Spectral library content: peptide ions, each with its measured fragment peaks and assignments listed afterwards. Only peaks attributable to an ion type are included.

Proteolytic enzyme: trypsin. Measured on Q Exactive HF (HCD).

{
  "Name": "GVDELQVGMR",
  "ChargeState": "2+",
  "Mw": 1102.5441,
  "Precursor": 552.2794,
  "peaks": [[101.071, 0.10, "imm(Q)"], [129.102, 1.00, "a2+"], [157.097, 0.30, "b2+"], [158.093, 0.05, "y1-NH3+"], [175.119, 0.27, "y1+"], [200.139, 0.05, "QV-CO internal"], [215.103, 0.04, "VD internal"], [217.082, 0.11, "DE-CO internal"], [228.134, 0.07, "QV internal"], [242.150, 0.07, "LQ internal"], [243.134, 0.04, "EL internal"], [245.077, 0.25, "DE internal"], [272.124, 0.16, "b3+"], [306.159, 0.05, "y2+"], [363.180, 0.25, "y3+"], [401.169, 0.04, "b4+"], [445.221, 0.04, "y4-NH3+"], [462.250, 0.25, "y4+"], [573.284, 0.08, "y5-NH3+"], [590.308, 0.37, "y5+"], [703.391, 0.36, "y6+"], [832.435, 0.21, "y7+"], [947.463, 0.45, "y8+"]]
}
Confidence in the match: 99%

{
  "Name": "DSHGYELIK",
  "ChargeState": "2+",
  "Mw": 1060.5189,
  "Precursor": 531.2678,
  "peaks": [[110.072, 0.90, "imm(H)"], [129.103, 0.67, "y1-H2O+"], [130.087, 0.91, "y1-NH3+"], [136.076, 0.05, "imm(Y)"], [147.113, 1.00, "y1+"], [167.094, 0.04, "HG-CO internal"], [175.071, 0.11, "a2+"], [193.097, 0.06, "GY-CO internal"], [195.088, 0.13, "HG internal"], [215.139, 0.04, "EL-CO internal"], [221.093, 0.16, "GY internal"], [225.098, 0.16, "SH internal"], [242.187, 0.04, "y2-H2O+"], [243.134, 0.05, "EL internal"], [260.197, 0.29, "y2+"], [293.112, 0.05, "YE internal"], [322.115, 0.22, "b3-H2O+"], [340.125, 0.22, "b3+"], [350.135, 0.26, "GYE internal"], [369.151, 0.04, "a4+"], [373.283, 0.09, "y3+"], [397.147, 0.24, "b4+"], [406.196, 0.05, "YEL internal"], [430.237, 0.43, "y7++"], [463.219, 0.17, "GYEL internal"], [473.752, 0.07, "y8++"], [487.194, 0.15, "HGYE internal"], [522.261, 0.04, "precursor-H2O++"], [522.758, 0.05, "precursor-NH3++"], [542.197, 0.05, "b5-H2O+"], [560.211, 0.20, "b5+"], [661.255, 0.09, "a6+"], [665.388, 0.06, "y5+"], [671.247, 0.11, "b6-H2O+"], [689.253, 0.75, "b6+"], [722.409, 0.41, "y6+"], [774.346, 0.12, "a7+"], [784.322, 0.08, "b7-H2O+"], [802.338, 0.49, "b7+"], [859.462, 0.05, "y7+"], [915.415, 0.04, "b8+"]]
}
Confidence in the match: 99%